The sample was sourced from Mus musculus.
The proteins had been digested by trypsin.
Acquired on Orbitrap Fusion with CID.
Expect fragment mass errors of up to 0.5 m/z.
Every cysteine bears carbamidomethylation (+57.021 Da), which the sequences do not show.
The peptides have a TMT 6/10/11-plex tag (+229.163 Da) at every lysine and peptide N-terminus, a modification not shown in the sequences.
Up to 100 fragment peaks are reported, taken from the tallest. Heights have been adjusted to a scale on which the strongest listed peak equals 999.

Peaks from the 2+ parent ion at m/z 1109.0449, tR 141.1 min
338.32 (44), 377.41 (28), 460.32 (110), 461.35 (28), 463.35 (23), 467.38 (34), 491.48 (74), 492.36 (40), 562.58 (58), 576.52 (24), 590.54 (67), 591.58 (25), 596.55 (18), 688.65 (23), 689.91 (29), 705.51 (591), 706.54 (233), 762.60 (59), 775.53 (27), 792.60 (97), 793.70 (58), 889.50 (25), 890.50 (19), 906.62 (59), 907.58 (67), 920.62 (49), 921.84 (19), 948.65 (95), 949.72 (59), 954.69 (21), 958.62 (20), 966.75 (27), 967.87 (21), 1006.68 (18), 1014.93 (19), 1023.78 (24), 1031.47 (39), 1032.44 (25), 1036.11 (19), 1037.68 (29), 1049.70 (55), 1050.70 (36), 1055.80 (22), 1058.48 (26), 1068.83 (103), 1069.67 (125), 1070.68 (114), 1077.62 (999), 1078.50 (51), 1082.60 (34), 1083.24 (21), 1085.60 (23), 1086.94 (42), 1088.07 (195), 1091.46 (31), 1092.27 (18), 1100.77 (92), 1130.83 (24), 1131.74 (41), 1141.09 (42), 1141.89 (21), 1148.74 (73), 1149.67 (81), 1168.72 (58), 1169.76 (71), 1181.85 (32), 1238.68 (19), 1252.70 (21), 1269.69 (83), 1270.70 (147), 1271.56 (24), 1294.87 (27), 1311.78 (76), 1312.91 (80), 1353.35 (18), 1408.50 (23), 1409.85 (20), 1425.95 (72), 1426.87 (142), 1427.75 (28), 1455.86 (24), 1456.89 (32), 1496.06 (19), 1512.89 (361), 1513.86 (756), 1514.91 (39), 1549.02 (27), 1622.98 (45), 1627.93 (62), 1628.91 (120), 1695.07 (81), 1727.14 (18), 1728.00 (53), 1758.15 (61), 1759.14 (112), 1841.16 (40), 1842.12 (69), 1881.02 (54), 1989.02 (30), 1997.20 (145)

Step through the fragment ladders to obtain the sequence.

The precursor m/z of 1109.0449 at charge 2+ translates to a neutral mass of 2216.075 Da.

Start at 19.018 (water plus a proton) and follow the y series from the C-terminus:
y2 338.32: +319.30 = possibly R + Y
y3 467.38: +129.06 = E
y ion 792.60: +325.22 = unidentified residues
y ion 906.62: +114.02 = N
y ion 1069.67: +163.05 = Y
y ion 1168.72: +99.05 = V
y ion 1269.69: +100.97 = T
y ion 1455.86: +186.17 = W
y ion 1512.89: +57.03 = G
y ion 1627.93: +115.04 = D
Remaining mass between the last y ion and MH+: 589.15 = unidentified residues

Reading the b ions from the N-terminus, with a proton (1.007) as the start:
b1 377.41: +376.40 = F with the terminal +229.16
b2 491.48: +114.07 = N
b3 590.54: +99.06 = V
b4 705.51: +114.97 = D
b5 762.60: +57.09 = G
b6 948.65: +186.05 = W
b7 1049.70: +101.05 = T
b8 1148.74: +99.04 = V
b9 1311.78: +163.04 = Y
b10 1425.95: +114.17 = N

What the steps support is FNVDGWTVYN[325.22 Da]E[319.30 Da]; they leave the rest open.

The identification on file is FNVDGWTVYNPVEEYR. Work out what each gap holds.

Gap 325.22 -> PVE (325.164)
Gap 319.30 -> YR (319.164)
Calculated mass 2216.074 Da; observed 2216.075 Da.

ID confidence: high
Fragment ions:
338.32: y2
377.41: b1
463.35: a2
467.38: y3
491.48: b2
562.58: a3
590.54: b3
591.58: b3 13C
688.65: b4-NH3
705.51: b4
706.54: b4 13C
762.60: b5
775.53: y6-NH3
792.60: y6
793.70: y6 13C
889.50: y7-NH3
906.62: y7
920.62: a6
948.65: b6
949.72: b6 13C
1049.70: b7
1050.70: b7 13C
1069.67: y8
1130.83: b8-H2O
1131.74: b8-NH3
1148.74: b8
1168.72: y9
1252.70: y10-NH3
1269.69: y10
1294.87: b9-NH3
1311.78: b9
1425.95: b10
1455.86: y11
1512.89: y12
1627.93: y13